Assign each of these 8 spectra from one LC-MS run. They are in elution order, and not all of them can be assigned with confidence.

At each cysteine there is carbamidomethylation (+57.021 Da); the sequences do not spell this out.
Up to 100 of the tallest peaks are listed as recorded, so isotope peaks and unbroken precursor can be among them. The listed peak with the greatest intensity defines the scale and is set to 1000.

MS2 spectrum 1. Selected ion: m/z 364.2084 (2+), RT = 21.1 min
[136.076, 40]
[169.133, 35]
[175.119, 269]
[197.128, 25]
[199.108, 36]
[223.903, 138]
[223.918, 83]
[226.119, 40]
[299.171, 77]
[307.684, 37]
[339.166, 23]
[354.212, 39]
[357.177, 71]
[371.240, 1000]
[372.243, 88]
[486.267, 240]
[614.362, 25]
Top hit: not identified

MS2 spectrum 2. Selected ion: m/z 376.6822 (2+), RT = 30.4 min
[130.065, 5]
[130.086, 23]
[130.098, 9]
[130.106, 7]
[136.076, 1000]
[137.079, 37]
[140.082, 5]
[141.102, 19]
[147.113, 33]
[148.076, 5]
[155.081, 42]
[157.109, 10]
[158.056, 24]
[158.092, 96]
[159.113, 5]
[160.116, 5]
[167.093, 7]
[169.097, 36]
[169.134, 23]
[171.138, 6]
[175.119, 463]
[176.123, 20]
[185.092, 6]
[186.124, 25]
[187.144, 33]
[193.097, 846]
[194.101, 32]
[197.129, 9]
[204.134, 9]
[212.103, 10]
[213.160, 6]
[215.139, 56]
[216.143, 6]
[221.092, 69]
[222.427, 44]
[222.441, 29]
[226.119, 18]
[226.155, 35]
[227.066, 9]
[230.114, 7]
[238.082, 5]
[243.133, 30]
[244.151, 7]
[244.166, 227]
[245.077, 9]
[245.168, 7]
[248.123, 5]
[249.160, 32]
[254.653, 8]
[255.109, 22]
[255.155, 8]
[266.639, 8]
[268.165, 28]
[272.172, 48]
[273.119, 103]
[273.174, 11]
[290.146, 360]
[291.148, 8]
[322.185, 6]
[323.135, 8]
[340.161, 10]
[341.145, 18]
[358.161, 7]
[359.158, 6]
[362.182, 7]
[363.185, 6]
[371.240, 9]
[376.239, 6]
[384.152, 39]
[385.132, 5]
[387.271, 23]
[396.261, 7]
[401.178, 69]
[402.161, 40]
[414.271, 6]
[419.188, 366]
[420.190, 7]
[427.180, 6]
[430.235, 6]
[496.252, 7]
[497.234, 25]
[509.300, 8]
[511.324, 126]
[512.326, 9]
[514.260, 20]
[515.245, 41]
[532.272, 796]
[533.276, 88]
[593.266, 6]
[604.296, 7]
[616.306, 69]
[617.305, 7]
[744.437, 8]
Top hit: no reliable match

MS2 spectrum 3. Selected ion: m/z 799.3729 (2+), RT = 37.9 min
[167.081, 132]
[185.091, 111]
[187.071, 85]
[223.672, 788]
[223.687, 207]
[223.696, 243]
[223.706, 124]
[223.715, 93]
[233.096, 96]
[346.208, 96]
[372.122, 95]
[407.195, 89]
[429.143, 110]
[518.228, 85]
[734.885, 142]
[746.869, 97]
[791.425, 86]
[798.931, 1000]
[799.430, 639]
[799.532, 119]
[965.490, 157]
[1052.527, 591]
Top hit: EMEGVSSSSSSAIAQK - highly likely
Mods: none
From protein: COP9 signalosome complex subunit 5a (KK1_003480, A0A151SR60)
Order not fixed by the main ion series: E1-V5, S9-I13, A14-K16
Explained peaks: y3 at 346.208; y8 at 791.425; y10 at 965.490; y11 at 1052.527; b3-H2O at 372.122; b4-H2O at 429.143; a2 at 233.096

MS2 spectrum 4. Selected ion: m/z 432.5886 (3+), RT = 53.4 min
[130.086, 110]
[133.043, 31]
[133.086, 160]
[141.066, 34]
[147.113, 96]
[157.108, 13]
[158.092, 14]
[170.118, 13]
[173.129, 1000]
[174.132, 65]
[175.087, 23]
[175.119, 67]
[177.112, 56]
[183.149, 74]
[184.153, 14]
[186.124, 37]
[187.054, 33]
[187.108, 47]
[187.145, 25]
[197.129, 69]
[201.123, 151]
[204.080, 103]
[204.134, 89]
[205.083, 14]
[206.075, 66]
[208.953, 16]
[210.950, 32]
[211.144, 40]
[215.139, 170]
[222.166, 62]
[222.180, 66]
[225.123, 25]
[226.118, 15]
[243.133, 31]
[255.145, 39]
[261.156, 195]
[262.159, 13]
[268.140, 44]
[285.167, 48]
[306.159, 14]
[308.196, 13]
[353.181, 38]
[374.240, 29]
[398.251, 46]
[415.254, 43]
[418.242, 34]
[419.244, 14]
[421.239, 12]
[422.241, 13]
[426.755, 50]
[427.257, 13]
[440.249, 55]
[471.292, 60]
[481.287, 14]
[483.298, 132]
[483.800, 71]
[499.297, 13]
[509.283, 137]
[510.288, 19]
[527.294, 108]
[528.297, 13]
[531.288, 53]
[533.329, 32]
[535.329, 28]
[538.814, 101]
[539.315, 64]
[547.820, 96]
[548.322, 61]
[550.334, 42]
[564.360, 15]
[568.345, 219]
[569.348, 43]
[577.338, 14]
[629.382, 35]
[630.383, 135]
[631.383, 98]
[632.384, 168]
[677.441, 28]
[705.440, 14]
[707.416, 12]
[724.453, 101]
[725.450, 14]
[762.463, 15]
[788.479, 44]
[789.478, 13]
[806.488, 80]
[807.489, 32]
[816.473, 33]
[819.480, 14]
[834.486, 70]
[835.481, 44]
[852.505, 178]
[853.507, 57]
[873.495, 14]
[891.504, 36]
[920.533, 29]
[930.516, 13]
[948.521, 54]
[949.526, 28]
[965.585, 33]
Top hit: no confident match
Some peaks fit a peptide that may have been co-isolated: SLELQRPPLGGK [z=3] - y1 at 147.113; b2 at 201.123; y2 at 204.134; y3 at 261.156; y4 at 374.240; y5 at 471.292; y6 at 568.345; y8 at 852.505; y9 at 965.585

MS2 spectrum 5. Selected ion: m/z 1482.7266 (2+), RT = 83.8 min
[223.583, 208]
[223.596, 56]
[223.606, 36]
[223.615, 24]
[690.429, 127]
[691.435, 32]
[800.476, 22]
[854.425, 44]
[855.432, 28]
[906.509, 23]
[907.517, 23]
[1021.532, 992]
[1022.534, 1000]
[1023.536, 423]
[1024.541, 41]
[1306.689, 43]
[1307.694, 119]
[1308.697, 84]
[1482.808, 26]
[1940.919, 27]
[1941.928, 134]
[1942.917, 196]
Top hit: no reliable match

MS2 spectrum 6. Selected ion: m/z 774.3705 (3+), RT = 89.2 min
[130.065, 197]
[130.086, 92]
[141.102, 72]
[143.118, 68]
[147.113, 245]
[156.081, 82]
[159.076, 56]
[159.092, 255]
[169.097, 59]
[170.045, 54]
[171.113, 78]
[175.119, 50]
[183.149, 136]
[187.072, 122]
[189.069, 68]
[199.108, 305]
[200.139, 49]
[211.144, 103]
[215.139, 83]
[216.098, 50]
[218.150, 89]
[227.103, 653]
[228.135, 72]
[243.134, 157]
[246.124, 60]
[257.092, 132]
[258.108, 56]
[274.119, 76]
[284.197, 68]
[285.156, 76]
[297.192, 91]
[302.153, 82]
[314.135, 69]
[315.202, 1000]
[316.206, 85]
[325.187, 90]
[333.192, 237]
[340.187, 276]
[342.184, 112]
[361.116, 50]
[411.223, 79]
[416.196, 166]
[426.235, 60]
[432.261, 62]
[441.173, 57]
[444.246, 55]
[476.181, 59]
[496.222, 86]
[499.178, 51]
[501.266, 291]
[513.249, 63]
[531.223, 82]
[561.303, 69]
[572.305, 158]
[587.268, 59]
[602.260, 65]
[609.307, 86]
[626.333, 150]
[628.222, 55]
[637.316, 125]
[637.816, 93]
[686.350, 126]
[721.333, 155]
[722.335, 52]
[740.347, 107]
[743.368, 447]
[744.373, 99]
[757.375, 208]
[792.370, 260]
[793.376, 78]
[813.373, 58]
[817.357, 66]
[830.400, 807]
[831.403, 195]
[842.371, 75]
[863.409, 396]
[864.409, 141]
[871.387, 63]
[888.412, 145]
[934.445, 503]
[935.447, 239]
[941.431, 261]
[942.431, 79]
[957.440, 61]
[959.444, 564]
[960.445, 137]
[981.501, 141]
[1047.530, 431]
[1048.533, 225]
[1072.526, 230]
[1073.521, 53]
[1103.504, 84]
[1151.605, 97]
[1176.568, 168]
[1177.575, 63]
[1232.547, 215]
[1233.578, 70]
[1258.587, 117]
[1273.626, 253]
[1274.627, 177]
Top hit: none found
Some peaks fit a peptide that may have been co-isolated: WSPELAAACEVWK [z=2] - y1 at 147.113; b2 at 274.119; y2 at 333.192; y3 at 432.261; y4 at 561.303; y5 at 721.333; y6 at 792.370; y7 at 863.409; y8 at 934.445; y9 at 1047.530; y10 at 1176.568; y11 at 1273.626

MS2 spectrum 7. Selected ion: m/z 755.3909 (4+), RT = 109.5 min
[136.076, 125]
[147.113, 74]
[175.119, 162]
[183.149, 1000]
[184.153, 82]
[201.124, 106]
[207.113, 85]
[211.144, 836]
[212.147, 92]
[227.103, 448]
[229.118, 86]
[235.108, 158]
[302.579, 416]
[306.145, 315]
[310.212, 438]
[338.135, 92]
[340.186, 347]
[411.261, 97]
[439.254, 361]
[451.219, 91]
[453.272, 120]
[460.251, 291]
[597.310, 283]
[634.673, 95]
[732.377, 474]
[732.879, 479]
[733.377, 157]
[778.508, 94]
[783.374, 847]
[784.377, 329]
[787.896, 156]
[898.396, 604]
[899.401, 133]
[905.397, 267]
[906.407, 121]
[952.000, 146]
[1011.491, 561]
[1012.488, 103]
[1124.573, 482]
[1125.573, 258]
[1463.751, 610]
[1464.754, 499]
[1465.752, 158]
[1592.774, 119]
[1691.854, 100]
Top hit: no reliable match

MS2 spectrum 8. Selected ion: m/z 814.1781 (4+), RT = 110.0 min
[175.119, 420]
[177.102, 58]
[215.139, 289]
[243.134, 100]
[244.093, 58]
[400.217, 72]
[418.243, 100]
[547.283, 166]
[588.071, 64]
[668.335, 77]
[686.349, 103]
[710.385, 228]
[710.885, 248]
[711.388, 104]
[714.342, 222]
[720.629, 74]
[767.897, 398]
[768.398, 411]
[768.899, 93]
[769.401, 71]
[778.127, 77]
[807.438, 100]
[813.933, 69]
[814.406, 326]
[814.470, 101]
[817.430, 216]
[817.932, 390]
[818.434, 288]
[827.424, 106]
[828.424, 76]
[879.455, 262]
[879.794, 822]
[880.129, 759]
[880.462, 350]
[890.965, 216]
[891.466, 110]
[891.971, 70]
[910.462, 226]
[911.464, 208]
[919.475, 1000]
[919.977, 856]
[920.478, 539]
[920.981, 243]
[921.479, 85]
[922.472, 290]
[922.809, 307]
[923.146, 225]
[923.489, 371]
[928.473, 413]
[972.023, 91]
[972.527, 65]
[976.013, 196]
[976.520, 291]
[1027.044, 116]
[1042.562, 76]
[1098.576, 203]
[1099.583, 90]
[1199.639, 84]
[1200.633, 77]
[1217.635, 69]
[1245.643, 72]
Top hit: unassigned

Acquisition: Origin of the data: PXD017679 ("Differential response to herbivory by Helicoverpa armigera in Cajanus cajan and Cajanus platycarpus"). The biological material was derived from Cajanus cajan. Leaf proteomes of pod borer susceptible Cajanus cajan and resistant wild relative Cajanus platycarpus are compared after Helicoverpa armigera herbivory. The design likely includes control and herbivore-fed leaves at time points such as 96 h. The sample: material: leaf. Enzymatic digestion was performed using trypsin. Data acquired on Q Exactive HF.